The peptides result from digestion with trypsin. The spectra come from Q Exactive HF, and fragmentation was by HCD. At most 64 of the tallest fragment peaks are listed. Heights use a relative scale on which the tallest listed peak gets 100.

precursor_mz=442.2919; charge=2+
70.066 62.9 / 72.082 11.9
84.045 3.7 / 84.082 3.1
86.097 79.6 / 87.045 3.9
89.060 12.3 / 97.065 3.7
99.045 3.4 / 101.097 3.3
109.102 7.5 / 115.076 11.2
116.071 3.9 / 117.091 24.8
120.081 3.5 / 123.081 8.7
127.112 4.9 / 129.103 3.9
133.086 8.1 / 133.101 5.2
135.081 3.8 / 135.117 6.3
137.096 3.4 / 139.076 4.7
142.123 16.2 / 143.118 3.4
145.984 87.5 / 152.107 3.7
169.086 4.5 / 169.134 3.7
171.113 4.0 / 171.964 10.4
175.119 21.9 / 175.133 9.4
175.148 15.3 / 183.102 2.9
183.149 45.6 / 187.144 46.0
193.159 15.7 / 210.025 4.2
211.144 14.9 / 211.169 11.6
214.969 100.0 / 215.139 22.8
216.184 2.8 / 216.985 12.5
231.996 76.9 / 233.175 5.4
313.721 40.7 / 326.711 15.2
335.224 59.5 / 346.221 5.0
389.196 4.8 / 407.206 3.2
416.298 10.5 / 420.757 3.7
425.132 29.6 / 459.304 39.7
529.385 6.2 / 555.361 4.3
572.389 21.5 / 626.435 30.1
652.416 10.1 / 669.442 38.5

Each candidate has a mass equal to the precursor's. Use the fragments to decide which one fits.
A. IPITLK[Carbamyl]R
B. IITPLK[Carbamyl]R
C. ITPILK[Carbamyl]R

C

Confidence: highly likely, 90%
Peak labels: 70.066 = P immonium; 86.097 = L/I immonium; 175.119 = y1; 187.144 = a2; 215.139 = b2; 326.711 = y5-NH3++; 335.224 = y5++; 346.221 = y2; 459.304 = y3; 555.361 = y4-NH3; 572.389 = y4; 652.416 = y5-NH3; 669.442 = y5